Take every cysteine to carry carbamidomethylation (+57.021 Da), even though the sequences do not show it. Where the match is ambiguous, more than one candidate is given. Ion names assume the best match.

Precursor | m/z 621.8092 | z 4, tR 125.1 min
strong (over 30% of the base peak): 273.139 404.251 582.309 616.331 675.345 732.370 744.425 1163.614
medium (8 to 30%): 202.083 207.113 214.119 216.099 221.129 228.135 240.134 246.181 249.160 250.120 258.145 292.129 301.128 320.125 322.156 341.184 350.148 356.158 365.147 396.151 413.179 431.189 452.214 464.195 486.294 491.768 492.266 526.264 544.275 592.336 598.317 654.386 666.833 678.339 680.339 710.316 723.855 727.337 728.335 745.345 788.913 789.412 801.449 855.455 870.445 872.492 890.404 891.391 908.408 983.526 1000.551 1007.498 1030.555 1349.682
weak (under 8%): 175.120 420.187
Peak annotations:
ion	m/z
y2 +VK	246.181
y4 +GT	404.251
y6 +PD	616.331
y7 +K	744.425
y8 +Q	872.492
y9 +Q	1000.551
y10 +Y	1163.614
y10 2+	582.309
y11 +W	1349.682
y11 2+	675.345
y12 2+ +N	732.370
y13 2+ +L	788.913
y14 2+ +Y	870.445
b5	431.189
b6 +I	544.275
b8 +SN	745.345
b9 +Y	908.408
y6-H2O	598.317
y8-NH3	855.455
y9-NH3	983.526
y9-H2O 2+	491.768
y9-NH3 2+	492.266
y11-NH3 2+	666.833
y12-NH3 2+	723.855
b4-H2O	356.158
b5-H2O	413.179
b6-H2O	526.264
b8-H2O	727.337
b8-NH3	728.335
b9-H2O	890.404
b9-NH3	891.391
internal-SN	202.083
internal-SQ	216.099
internal-LN	228.135
internal-GIS-H2O	240.134
internal-GIS	258.145
internal-YQ	292.129
internal-NW	301.128
internal-WY-CO	322.156
internal-KPD	341.184
internal-WY	350.148
internal-SNY	365.147
internal-YQQ	420.187
internal-NWY	464.195
y13 2+ isotope	789.412
Best hit: SASQGISNYLNWYQQKPDGTVK (prob. 99%)
Molecular formula: C110H166N30O36
Mass error: -0.2 ppm
Explained intensity: 77%
Measured neutral mass: 2483.208 Da
Specificity: one end was not made by the enzyme

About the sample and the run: Digested with trypsin. The measurements used Q Exactive HF as the mass spectrometer and HCD for fragmentation.